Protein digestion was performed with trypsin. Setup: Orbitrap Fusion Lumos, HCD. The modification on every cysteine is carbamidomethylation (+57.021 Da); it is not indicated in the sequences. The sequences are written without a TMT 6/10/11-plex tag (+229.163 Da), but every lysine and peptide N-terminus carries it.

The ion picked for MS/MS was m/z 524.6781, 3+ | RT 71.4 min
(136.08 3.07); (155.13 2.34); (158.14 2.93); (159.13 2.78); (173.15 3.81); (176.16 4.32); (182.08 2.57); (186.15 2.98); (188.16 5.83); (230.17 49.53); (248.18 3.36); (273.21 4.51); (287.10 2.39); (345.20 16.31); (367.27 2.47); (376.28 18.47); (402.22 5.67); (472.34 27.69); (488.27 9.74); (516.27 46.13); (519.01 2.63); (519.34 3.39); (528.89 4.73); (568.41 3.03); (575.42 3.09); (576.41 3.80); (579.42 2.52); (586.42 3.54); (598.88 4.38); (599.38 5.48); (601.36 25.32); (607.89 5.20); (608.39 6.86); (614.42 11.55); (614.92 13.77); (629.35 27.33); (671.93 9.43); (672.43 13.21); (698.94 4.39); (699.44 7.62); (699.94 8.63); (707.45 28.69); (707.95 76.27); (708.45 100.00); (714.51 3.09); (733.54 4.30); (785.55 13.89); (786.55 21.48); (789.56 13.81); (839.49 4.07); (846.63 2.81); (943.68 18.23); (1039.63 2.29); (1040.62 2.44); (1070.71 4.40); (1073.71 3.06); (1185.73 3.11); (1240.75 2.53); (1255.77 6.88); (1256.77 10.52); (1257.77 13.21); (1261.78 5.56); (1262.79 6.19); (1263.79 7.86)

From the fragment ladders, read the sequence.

The neutral mass is 1571.012 Da for the 3+ precursor at m/z 524.6781.

y series (read from the C-terminus; start 19.018, water plus a proton):
y1 376.28: +357.26 = K(+229.16)
y2 733.54: +357.26 = K(+229.16)
y3 846.63: +113.09 = L/I
y4 943.68: +97.05 = P
From the end of the y ladder to the whole peptide (MH+): 628.34 = a stretch of undetermined residues

b series, read from the N-terminus, starting from a proton (1.007):
b1 345.20: +344.19 = D with the terminal +229.16
b2 402.22: +57.02 = G
b3 516.27: +114.05 = N
b4 629.35: +113.08 = L/I
b6 839.49: +210.14 = a gap that fits L/I + P (order open)
Spacing between the final b ion and MH+ minus water: 714.52 = perhaps K(+229.16) + K(+229.16)

Match: DGNIPLKK, calculated mass 1571.002 Da. The ladders do not distinguish L from I.

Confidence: 99%
Interpreted peaks:
  376.28 y1+ +K
  733.54 y2+ +K
  367.27 y2++
  846.63 y3+ +L
  943.68 y4+ +P
  472.34 y4++
  528.89 y5++ +I
  614.42 y7++ +GN
  345.20 b1+ +D
  402.22 b2+ +G
  516.27 b3+ +N
  629.35 b4+ +I
  839.49 b6+ +PL
  598.88 b7++ +K
  488.27 a3+
  601.36 a4+
  519.01 precursor-NH3+++
  568.41 internal PLK
  230.17 intact tag
  519.34 precursor-NH3+++ isotope
  599.38 b7++ isotope
  614.92 y7++ isotope